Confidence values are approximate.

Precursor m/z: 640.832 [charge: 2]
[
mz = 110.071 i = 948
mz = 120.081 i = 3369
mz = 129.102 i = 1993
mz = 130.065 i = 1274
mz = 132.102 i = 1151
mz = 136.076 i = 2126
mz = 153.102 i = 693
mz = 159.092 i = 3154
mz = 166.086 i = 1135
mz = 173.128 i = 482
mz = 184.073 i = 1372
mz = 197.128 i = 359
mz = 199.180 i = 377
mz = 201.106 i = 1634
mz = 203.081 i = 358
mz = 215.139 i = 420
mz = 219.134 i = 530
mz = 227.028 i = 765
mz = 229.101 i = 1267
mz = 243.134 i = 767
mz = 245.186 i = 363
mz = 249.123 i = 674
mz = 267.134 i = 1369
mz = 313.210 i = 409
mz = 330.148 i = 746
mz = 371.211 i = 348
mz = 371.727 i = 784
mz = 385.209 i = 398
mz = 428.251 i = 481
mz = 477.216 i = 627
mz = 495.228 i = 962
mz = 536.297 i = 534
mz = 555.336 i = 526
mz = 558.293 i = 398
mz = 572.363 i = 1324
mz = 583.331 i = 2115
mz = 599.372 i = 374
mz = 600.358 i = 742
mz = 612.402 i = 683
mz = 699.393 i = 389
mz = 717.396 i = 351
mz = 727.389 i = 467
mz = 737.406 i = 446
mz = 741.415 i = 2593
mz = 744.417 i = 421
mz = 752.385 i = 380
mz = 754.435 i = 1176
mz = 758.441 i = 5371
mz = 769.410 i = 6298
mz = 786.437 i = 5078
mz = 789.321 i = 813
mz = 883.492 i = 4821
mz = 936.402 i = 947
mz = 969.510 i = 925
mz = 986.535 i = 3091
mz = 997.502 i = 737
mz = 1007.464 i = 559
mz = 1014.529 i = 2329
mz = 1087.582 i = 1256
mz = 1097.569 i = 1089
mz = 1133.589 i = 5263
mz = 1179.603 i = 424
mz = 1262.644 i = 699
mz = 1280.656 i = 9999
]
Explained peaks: imm. F 120.081, imm. W 159.092, y1 166.086, y2-H2O 249.123, y2 267.134, b2 313.210, internal PMT 330.148, b6-NH3²⁺ 385.209, y4-H2O 477.216, y4 495.228, b9²⁺ 558.293, a5 572.363, b5-NH3 583.331, b5 600.358, a6 758.441, b6-NH3 769.410, b6 786.437, b7 883.492, a8 986.535, b8-NH3 997.502, b8 1014.529, b9-H2O 1097.569, parent 1280.656
Top candidate: RRSSLWPMTF
Probability correct: 99%
Formula: C58H89N17O14S
Explained intensity: 60%
Bond coverage: 6 of 9
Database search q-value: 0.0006
Protein match: NADH dehydrogenase [ubiquinone] iron-sulfur protein 7, mitochondrial (NDUFS7, O75251)
Residues: 75-84
Protein's organism: Homo sapiens
Measured neutral mass: 1279.649 Da

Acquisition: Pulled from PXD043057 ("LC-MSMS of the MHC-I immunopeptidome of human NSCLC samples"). The sample under study is from Homo sapiens. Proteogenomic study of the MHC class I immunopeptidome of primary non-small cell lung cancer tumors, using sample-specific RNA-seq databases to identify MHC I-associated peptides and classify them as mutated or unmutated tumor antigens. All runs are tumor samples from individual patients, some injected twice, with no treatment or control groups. Measurement was carried out with no protease digestion. The peptides were measured on orbitrap.